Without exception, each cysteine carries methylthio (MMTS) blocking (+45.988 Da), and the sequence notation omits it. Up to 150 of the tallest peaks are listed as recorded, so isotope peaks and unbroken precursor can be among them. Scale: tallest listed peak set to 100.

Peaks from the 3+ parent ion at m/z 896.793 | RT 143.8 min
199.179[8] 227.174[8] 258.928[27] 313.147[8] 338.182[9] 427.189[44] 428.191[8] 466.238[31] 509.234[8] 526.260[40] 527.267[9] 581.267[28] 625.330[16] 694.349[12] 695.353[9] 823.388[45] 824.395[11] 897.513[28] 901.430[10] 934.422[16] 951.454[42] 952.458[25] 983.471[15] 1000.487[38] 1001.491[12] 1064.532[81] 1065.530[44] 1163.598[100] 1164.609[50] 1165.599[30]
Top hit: LLSNETNEVPTNNVVLQEIDQYR
P(correct): 90%
Mods: none | Calculated mass: 2687.3402 Da | Cleavages seen: 11 of 22 | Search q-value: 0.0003 | Measured neutral mass: 2687.357 Da
What each peak is: 1163.60 y9, 1064.53 y8, 1164.61 y9 isotope, 823.39 y6, 1065.53 y8 isotope, 427.19 internal-PTNN, 951.45 y7, 526.26 internal-PTNNV, 1000.49 b9, 466.24 y3, 581.27 y4, 952.46 y7 isotope, 625.33 internal-PTNNVV, 934.42 y7-17, 983.47 b9-17, 1001.49 b9 isotope, 694.35 y5, 824.40 y6 isotope, 901.43 b8, 695.35 y5 isotope, 527.27 internal-PTNNV isotope, 338.18 y2, 199.18 a2, 227.17 b2, 428.19 internal-PTNN isotope, 313.15 internal-PTN

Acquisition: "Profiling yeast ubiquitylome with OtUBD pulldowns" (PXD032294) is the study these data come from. The biological source of the sample is Saccharomyces cerevisiae. Conditions of this sample: material: whole cell lysate, affinity pulldown eluate; medium: YPD; time: mid-exponential phase. Digestion enzyme: trypsin. Instrument: Q Exactive.